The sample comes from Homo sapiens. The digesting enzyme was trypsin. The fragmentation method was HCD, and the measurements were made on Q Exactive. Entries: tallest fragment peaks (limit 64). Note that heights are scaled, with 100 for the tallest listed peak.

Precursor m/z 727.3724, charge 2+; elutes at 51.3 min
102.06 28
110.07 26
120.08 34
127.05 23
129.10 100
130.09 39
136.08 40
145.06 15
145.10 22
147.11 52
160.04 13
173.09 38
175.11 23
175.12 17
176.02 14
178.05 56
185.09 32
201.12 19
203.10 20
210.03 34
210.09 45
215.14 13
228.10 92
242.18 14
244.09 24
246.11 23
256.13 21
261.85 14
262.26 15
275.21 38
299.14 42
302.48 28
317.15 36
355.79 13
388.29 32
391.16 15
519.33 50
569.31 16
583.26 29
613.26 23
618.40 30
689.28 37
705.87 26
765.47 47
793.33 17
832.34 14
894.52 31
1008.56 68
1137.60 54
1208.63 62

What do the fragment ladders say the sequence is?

With a charge of 2+, the precursor at m/z 727.3724 amounts to 1452.730 Da as a neutral molecule.

y ladder as read from the C-terminus, with water plus a proton (19.018) as the base:
y1 147.11: +128.09 = K
y2 275.21: +128.10 = K
y3 388.29: +113.08 = L/I
y4 519.33: +131.04 = M
y5 618.40: +99.07 = V
y6 765.47: +147.07 = F
y7 894.52: +129.05 = E
y8 1008.56: +114.04 = N
y9 1137.60: +129.04 = E
y10 1208.63: +71.03 = A
Last y ion to whole peptide (MH+): 245.11 = an unresolved gap

Series: b; read from: N-terminus; start: a proton (1.007):
b 145.06: +144.05 = a mass that would fit G + S
b 246.11: +101.05 = T
b 317.15: +71.04 = A
b 689.28: +372.13 = an unresolved gap

Result: <144.05>TAENEFVMLKK, incomplete where a mass is shown. Each L may be isoleucine.

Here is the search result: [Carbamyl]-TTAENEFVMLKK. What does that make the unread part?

The gap of 144.05 is [Carbamyl]-T, calculated 144.053.
Calculated mass 1452.728 Da; observed 1452.730 Da.

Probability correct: 0.90
Interpreted peaks:
Imm-E 102.06
Imm-F 120.08
y1-H2O 129.10
y1-NH3 130.09
b1 145.06
internal TA-CO 145.10
y1 147.11
internal TA 173.09
b2-H2O 228.10
internal LK 242.18
internal EN 244.09
b2 246.11
y2 275.21
b3-H2O 299.14
b3 317.15
y3 388.29
internal NEF 391.16
y4 519.33
y5 618.40
b6 689.28
y6 765.47
y7 894.52
y8 1008.56
y9 1137.60
y10 1208.63